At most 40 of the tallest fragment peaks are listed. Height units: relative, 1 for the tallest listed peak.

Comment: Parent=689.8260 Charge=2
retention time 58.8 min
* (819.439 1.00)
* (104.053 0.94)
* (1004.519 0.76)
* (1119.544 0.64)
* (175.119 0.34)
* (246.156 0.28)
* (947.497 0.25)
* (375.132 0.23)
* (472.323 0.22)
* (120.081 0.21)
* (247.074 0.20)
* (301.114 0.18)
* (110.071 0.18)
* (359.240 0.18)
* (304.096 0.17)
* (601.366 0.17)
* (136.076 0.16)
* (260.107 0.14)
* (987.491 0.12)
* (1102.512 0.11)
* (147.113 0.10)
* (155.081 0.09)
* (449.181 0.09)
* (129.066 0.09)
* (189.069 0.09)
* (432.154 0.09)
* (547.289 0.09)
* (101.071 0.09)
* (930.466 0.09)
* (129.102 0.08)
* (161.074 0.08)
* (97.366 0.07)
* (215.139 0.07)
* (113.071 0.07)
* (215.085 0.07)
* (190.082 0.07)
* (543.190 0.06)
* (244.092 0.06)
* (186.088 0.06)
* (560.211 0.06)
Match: AGMDGQMSELLAR
P(correct): 99%
Could also be: n/a
Mods: none
Precursor mass error: -0.5 ppm
Matched intensity: 82%
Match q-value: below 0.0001
Protein: GfdT (Pden_2353, A1B4J9)
Observed mass: 1377.637 Da
Order not shown by the fragments: A1-G2, M7-S8
Ion assignments: y1 = 175.12, y2 = 246.16, y3 = 359.24, y4 = 472.32, y5 = 601.37, y7 = 819.44, y8 = 947.50, y9 = 1004.52, y10 = 1119.54, b2 = 129.07, b3 = 260.11, b4 = 375.13, b5 = 432.15, b6 = 560.21, y8-NH3 = 930.47, y9-NH3 = 987.49, y10-NH3 = 1102.51, b6-NH3 = 543.19, a2 = 101.07, GM-CO internal = 161.07, GQ internal = 186.09, GM internal = 189.07, MD internal = 247.07, DGQ internal = 301.11, GMD internal = 304.10, M immonium = 104.05

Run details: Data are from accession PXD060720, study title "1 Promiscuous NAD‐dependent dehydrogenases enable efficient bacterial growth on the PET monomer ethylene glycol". The sample was taken from Paracoccus denitrificans SD1. Experimental condition: material: cells. Peptides were produced with trypsin as the protease. The peptide ions were fragmented by HCD; the mass spectrometer was Orbitrap Exploris 480.